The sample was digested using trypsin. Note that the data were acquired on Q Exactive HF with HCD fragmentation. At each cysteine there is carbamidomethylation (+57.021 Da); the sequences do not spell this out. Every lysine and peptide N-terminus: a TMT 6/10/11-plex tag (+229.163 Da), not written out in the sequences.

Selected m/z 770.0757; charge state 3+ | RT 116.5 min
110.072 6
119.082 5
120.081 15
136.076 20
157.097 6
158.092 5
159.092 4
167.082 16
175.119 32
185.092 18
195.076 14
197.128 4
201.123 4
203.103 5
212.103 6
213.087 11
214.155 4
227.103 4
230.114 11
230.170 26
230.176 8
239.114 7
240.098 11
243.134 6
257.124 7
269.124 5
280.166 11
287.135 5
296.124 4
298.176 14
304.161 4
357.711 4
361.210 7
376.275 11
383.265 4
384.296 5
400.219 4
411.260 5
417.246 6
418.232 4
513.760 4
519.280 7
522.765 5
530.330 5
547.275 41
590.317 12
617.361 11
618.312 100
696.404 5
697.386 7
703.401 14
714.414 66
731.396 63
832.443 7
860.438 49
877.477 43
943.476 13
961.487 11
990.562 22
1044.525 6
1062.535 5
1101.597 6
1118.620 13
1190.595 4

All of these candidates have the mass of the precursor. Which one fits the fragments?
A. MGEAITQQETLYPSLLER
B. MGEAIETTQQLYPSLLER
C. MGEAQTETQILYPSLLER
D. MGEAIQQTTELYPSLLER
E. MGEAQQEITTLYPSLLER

B - MGEAIETTQQLYPSLLER.

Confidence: near certain
Identified fragments: Imm-Y at 136.076, PS-CO internal at 157.097, y1-NH3 at 158.092, PS-H2O internal at 167.082, y1 at 175.119, PS internal at 185.092, SL internal at 201.123, TT internal at 203.103, TQ-H2O internal at 212.103, TQ internal at 230.114, cleaved tag at 230.170, IE internal at 243.134, QQ internal at 257.124, PSL-H2O internal at 280.166, y2-NH3 at 287.135, PSL internal at 298.176, y2 at 304.161, y6++ at 357.711, b1 at 361.210, b2-H2O at 400.219, PSLL internal at 411.260, y3 at 417.246, b2 at 418.232, a3 at 519.280, y4 at 530.330, b3 at 547.275, a4 at 590.317, y5 at 617.361, b4 at 618.312, y6-H2O at 696.404, y6-NH3 at 697.386, a5 at 703.401, y6 at 714.414, b5 at 731.396, a6 at 832.443, b6 at 860.438, y7 at 877.477, b7-H2O at 943.476, b7 at 961.487, y8 at 990.562, b8-H2O at 1044.525, b8 at 1062.535, y9-NH3 at 1101.597, y9 at 1118.620, b9 at 1190.595